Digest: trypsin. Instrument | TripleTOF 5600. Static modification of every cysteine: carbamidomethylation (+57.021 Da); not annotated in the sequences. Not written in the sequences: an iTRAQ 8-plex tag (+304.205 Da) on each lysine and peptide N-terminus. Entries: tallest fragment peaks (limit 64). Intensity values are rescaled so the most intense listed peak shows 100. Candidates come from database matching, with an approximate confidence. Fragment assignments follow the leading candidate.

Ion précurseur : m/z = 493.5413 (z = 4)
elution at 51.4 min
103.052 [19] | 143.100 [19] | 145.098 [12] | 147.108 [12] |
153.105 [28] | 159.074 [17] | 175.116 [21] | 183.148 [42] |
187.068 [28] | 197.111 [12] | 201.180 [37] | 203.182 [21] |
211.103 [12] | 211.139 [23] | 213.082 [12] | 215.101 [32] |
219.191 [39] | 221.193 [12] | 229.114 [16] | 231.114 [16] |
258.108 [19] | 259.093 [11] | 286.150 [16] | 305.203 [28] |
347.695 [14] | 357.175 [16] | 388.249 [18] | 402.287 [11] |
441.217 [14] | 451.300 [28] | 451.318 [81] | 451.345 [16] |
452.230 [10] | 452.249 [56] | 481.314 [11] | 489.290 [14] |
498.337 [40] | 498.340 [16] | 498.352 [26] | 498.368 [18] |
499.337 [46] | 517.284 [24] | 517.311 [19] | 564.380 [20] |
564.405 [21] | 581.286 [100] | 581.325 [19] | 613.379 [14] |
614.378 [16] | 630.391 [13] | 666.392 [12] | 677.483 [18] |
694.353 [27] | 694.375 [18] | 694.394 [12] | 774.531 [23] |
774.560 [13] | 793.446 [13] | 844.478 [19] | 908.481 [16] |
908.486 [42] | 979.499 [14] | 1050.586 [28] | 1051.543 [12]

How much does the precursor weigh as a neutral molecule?
1970.136 Da, the result of (m/z minus 1.00728) times 4.

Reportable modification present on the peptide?
Affirmative: oxidation on M1.

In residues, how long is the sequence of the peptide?
Residues: 12.

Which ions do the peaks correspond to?
451.318 = y1 | 564.405 = y2 | 677.483 = y3 | 774.531 = y4 | 452.249 = b1 | 581.286 = b2 | 694.375 = b3 | 793.446 = b4 | 908.481 = b5 | 979.499 = b6 | 630.391 = y9-H2O++ | 844.478 = b5-CH4SO | 666.392 = a3 | 489.290 = precursor-NH3++++ | 258.108 = internal DAA | 357.175 = internal VDAA

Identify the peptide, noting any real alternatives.
M[+15.9949]ELVDAAFPLLK [99%]

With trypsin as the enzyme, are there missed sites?
No missed sites.

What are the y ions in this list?
y1, y2, y3 and y4.

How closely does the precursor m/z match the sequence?
With a calculated m/z of 493.5416, the error comes to -0.6 ppm.

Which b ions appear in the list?
b1, b2, b3, b4, b5 and b6.